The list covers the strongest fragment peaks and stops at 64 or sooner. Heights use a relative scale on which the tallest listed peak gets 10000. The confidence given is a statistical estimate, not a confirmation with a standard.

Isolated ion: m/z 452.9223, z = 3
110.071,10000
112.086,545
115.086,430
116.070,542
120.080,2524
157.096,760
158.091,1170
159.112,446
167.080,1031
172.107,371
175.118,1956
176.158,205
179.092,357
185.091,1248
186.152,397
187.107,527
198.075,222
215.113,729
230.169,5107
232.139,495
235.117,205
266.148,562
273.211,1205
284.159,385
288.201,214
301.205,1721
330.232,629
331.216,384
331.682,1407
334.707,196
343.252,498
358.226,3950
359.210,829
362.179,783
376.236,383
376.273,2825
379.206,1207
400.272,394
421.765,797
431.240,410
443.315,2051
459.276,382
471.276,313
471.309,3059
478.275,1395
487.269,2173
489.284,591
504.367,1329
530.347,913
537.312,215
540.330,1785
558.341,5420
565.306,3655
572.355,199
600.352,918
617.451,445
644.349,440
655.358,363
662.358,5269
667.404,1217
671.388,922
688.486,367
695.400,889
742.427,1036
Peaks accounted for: 175.118 (y1 +R) | 232.139 (y2 +G) | 379.206 (y3 +F) | 478.275 (y4 +V) | 565.306 (y5 +S) | 662.358 (y6 +P) | 331.682 (y6²⁺) | 301.205 (b1 +(+229.16)-A) | 358.226 (b2 +G) | 471.309 (b3 +L) | 558.341 (b4 +S) | 695.400 (b5 +H) | 158.091 (y1-NH3) | 215.113 (y2-NH3) | 362.179 (y3-NH3) | 644.349 (y6-H2O) | 540.330 (b4-H2O) | 431.240 (b7-H2O²⁺) | 273.211 (a1) | 330.232 (a2) | 443.315 (a3) | 530.347 (a4) | 667.404 (a5) | 157.096 (int. PS-CO) | 159.112 (int. SV-CO) | 167.080 (int. PS-H2O) | 185.091 (int. PS) | 187.107 (int. SV) | 235.117 (int. HP) | 266.148 (int. PSV-H2O) | 284.159 (int. PSV) | 110.071 (imm. H) | 112.086 (imm. R-NH3) | 120.080 (imm. F) | 230.169 (intact tag)
Suggested sequence: (+229.16)-AGLSHPSVFGR
Confidence: high
Modified residues: a TMT 6/10/11-plex tag on the N-terminus
Molecular formula: C58[13C]4H98N17[15N]O16
Error: -4.6 ppm
Bond coverage: 10 of 10
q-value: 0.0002
Neutral mass: 1355.745 Da

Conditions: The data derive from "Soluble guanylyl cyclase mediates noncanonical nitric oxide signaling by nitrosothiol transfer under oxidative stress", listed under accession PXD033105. Organisms in this study: Mus musculus and Rattus norvegicus. The protease used was trypsin. Acquisition was done on Q Exactive HF.